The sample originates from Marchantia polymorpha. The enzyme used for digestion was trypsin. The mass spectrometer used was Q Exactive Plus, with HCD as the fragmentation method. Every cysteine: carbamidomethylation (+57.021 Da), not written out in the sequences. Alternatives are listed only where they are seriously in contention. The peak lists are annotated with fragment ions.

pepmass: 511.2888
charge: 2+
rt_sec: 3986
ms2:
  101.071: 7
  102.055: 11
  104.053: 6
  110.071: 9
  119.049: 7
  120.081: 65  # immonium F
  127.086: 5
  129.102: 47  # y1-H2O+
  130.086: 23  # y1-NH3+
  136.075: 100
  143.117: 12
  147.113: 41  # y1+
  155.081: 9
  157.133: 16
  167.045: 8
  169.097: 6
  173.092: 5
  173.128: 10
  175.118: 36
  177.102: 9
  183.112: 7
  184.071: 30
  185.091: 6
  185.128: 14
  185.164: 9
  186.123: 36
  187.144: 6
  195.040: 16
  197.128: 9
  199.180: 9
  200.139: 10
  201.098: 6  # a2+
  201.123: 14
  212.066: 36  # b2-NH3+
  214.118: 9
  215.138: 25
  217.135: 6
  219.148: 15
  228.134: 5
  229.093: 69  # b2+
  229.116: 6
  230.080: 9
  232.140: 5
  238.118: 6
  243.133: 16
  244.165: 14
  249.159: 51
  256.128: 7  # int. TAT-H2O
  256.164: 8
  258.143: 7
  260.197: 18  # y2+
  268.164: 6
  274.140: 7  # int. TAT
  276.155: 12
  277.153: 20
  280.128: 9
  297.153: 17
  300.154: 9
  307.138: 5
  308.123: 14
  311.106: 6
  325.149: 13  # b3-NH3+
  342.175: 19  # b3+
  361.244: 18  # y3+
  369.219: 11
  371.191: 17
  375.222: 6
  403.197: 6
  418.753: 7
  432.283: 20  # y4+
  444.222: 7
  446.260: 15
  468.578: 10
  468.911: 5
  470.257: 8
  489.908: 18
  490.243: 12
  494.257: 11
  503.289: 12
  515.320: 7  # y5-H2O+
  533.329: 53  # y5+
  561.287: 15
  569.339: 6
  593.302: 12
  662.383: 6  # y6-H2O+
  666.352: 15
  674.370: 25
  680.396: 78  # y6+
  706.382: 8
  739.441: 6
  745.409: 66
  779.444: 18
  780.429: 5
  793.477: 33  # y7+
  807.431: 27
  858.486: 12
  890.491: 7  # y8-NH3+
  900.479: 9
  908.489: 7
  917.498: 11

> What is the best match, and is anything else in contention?
- NNLFTATLK: 99%

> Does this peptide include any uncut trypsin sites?
No missed sites.

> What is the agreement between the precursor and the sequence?
Using the theoretical m/z of 511.2875, one obtains an error of +2.6 ppm.